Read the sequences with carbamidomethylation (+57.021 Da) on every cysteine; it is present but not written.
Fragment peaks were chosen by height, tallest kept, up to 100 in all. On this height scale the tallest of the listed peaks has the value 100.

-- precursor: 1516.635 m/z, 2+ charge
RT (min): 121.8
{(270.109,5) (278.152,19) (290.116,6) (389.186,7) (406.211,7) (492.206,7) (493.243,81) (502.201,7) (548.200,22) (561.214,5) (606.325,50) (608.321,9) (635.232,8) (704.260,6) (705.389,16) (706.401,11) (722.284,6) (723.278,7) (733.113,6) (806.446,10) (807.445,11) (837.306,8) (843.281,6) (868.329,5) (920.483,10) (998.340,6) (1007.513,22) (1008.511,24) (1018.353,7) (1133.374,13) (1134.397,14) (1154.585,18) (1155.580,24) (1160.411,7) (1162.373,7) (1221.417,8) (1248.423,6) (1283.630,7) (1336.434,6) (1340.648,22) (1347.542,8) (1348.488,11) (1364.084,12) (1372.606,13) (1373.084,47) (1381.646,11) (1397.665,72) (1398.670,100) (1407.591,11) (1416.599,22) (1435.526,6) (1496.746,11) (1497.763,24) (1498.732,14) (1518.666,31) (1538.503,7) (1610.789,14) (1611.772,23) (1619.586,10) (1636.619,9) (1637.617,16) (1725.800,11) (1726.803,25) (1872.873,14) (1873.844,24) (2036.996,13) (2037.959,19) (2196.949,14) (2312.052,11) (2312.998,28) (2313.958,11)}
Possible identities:
  MASPDGYDCYFDNVGGEFSNTVISQMK (99%)
Share of listed intensity explained: 53%
Bond coverage: 20 of 26
Neutral mass: 3031.255 Da
Residues the ladder does not order: M1-S3, P4-D5, G6-Y7, C9-Y10, M26-K27
Peak assignments: 270.109 = PDG internal, 278.152 = y2, 290.116 = b3, 389.186 = y3-NH3, 406.211 = y3, 493.243 = y4, 502.201 = b5, 548.200 = PDGYD internal, 606.325 = y5, 704.260 = b7-H2O, 705.389 = y6, 722.284 = b7, 806.446 = y7, 807.445 = y7 13C, 837.306 = b8, 920.483 = y8, 1007.513 = y9, 1008.511 = y9 13C, 1154.585 = y10, 1155.580 = y10 13C, 1160.411 = b10, 1283.630 = y11, 1340.648 = y12, 1397.665 = y13, 1398.670 = y13 13C, 1496.746 = y14, 1610.789 = y15, 1725.800 = y16, 1872.873 = y17

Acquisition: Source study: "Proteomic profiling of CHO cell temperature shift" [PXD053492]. The sample was taken from Cricetulus griseus. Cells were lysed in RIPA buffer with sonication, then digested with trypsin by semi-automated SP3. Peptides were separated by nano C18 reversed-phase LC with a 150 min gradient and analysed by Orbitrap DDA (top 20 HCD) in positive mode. Recorded for this sample: strain: CHO-K1 (monoclonal antibody producing); material: cells; medium: SFM-II; treatment: temperature shift to 31 °C. Digestion was done with trypsin. Fragment spectra were generated by HCD and measured on Orbitrap Eclipse.